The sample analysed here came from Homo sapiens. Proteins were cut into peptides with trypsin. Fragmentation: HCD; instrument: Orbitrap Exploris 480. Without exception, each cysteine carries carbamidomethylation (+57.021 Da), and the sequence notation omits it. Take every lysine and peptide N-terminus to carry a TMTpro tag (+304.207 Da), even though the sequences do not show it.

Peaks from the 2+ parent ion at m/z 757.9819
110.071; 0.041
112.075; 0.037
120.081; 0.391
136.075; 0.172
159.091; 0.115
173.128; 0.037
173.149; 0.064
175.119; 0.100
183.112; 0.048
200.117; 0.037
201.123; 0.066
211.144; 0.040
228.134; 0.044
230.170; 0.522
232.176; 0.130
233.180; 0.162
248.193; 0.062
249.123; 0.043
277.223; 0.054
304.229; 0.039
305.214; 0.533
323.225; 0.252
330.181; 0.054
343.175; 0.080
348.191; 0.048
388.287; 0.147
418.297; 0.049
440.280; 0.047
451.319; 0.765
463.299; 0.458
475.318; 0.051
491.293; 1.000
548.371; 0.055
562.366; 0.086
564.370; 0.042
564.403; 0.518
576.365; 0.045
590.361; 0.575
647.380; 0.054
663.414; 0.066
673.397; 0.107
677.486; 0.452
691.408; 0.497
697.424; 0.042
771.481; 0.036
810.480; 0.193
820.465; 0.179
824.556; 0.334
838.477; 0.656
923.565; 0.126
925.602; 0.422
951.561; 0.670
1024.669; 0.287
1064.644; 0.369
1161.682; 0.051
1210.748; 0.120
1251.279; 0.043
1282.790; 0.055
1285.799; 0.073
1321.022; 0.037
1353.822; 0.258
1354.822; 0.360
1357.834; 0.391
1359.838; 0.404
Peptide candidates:
* WVTFLLK	very high
Calculated mass: 1513.9518 Da; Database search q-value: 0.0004; Protein: Myoferlin (MYOF, Q9NZM1); Protein's organism: Homo sapiens; Order not fixed by the main ion series: none
Assigned peaks: immonium F = 120.081, immonium W = 159.091, int VT-CO = 173.128, int VT-H2O = 183.112, int VT = 201.123, int TF = 249.123, cleaved tag = 305.214, int VTF-H2O = 330.181, int VTF = 348.191, y1 = 451.319, b1 = 491.293, a2 = 562.366, y2 = 564.403, b2 = 590.361, a3 = 663.414, b3-H2O = 673.397, y3 = 677.486, b3 = 691.408, a4 = 810.480, b4-H2O = 820.465, y4 = 824.556, b4 = 838.477, a5 = 923.565, y5 = 925.602, b5 = 951.561, y6 = 1024.669, b6 = 1064.644